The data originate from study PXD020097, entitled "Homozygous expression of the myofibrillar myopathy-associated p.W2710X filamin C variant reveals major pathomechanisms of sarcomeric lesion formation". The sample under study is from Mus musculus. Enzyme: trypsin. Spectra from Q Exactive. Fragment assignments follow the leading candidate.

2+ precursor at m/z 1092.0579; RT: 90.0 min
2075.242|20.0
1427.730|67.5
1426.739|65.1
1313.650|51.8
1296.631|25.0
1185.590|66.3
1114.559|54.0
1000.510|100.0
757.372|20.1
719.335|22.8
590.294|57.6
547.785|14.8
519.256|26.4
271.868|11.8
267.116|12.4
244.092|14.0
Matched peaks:
DQ internal: 244.092
y5: 519.256
y6: 590.294
y7: 719.335
b7: 757.372
y10: 1000.510
y11: 1114.559
y12: 1185.590
y13-NH3: 1296.631
y13: 1313.650
y14: 1426.739
y14 iso1: 1427.730
Ranking:
  GTLEDQIIQANPALEAFGN[-17.0265]AK	0.35